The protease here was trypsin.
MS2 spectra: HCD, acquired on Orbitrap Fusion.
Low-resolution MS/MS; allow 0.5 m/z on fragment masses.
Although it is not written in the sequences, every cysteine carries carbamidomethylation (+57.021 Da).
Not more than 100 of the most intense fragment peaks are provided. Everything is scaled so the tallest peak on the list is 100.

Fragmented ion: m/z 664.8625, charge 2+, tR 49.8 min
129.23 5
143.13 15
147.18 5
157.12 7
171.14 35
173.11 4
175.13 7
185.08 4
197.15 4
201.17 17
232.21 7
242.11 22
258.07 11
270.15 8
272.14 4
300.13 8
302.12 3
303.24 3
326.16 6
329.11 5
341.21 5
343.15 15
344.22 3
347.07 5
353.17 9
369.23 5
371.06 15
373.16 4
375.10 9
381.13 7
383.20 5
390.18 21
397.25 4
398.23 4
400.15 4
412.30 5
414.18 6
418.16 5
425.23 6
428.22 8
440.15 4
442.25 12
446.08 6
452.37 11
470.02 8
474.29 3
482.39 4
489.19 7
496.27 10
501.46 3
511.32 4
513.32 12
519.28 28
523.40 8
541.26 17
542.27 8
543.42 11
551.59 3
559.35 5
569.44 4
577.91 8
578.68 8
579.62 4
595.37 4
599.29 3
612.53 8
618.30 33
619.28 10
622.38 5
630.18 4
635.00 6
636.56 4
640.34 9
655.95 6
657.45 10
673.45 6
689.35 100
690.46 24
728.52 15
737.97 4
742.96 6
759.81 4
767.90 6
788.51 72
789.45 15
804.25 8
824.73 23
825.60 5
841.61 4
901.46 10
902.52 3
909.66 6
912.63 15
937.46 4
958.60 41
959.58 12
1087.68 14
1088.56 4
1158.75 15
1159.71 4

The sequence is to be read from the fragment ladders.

Neutral mass 1327.710 Da (precursor m/z 664.8625, 2+).

y ions, from the C-terminus, starting at water plus a proton (19.018):
y1 175.13: +156.11 = R
y2 232.21: +57.08 = G
y3 303.24: +71.03 = A
y4 390.18: +86.94 = S
y5 519.28: +129.10 = E
y6 618.30: +99.02 = V
y7 689.35: +71.05 = A
y8 788.51: +99.16 = V
y9 901.46: +112.95 = L/I
y10 958.60: +57.14 = G
y11 1087.68: +129.08 = E
y12 1158.75: +71.07 = A
MH+ - last y ion: 169.97 = a gap that could be A + V, or G + L/I

Take a proton (1.007) as the start and read the b series from the N-terminus:
b2 171.14: +170.13 = a gap that could be A + V, or G + L/I
b3 242.11: +70.97 = A
b4 371.06: +128.95 = E
b5 428.22: +57.16 = G
b6 541.26: +113.04 = L/I
b7 640.34: +99.08 = V

These steps get as far as (170.13 Da)AEGLVAVESAGR, leaving the gaps open. Mass does not tell L from I, so L stands for either.

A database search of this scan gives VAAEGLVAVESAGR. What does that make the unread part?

The gap of 170.13 is VA, calculated 170.106.
Whole peptide: calculated 1327.710 Da, measured 1327.710.

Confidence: almost certain
Fragment annotation: 143.13 is a2, 157.12 is y1-H2O, 171.14 is b2, 175.13 is y1, 232.21 is y2, 242.11 is b3, 303.24 is y3, 343.15 is a4, 353.17 is b4-H2O, 371.06 is b4, 373.16 is y4-NH3, 390.18 is y4, 400.15 is a5, 428.22 is b5, 513.32 is a6, 519.28 is y5, 523.40 is b6-H2O, 541.26 is b6, 542.27 is b6 13C, 618.30 is y6, 619.28 is y6 13C, 622.38 is b7-H2O, 640.34 is b7, 689.35 is y7, 690.46 is y7 13C, 788.51 is y8, 789.45 is y8 13C, 901.46 is y9, 902.52 is y9 13C, 958.60 is y10, 959.58 is y10 13C, 1087.68 is y11, 1088.56 is y11 13C, 1158.75 is y12, 1159.71 is y12 13C